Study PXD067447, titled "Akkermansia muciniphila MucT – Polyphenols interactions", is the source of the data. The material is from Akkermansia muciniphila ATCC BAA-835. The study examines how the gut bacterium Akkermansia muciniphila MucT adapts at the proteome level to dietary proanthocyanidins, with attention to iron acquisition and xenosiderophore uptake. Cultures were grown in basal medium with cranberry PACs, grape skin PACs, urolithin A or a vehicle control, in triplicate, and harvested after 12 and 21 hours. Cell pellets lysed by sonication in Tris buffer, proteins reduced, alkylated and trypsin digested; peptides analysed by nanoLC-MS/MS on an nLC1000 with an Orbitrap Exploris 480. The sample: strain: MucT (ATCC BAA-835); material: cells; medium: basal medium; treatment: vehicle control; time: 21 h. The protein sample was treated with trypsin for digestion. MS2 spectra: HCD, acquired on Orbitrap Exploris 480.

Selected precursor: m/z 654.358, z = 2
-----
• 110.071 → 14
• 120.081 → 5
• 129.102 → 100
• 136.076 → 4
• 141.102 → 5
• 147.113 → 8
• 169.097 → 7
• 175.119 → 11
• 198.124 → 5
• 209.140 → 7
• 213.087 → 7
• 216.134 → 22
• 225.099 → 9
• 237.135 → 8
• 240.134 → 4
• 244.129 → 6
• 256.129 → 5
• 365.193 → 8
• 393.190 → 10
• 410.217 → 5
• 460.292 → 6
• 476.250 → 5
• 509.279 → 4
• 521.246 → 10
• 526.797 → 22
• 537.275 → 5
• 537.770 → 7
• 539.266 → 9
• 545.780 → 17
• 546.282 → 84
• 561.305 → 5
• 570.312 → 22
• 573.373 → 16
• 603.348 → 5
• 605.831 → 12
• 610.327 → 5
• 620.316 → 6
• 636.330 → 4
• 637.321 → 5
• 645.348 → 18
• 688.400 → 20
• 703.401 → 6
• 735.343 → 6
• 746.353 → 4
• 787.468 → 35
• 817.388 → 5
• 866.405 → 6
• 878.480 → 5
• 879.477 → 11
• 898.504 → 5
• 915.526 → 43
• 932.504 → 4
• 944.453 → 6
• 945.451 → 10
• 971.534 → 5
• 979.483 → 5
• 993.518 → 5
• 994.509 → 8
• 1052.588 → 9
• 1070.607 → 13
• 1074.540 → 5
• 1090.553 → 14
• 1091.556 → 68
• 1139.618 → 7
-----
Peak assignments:
mz,ion
175.119,y1+ +R
460.292,y4+ +ALT
573.373,y5+ +I
688.400,y6+ +D
787.468,y7+ +V
915.526,y8+ +Q
1052.588,y9+ +H
526.797,y9++
1139.618,y10+ +S
570.312,y10++
605.831,y11++ +A
169.097,b2+ +PA
256.129,b3+ +S
393.190,b4+ +H
521.246,b5+ +Q
620.316,b6+ +V
735.343,b7+ +D
898.504,y8-NH3+
561.305,y10-H2O++
141.102,a2+
365.193,a4+
645.348,p-H2O++
110.071,imm H
Rank 1: PASHQVDIALTR (confident, 99%)
Modifications: none | Matched intensity: 37% | Bonds covered: 9 of 11 | From protein: ROK family protein (Amuc_0590, B2UPF0) | Residues: 33-44 | Organism: Akkermansia muciniphila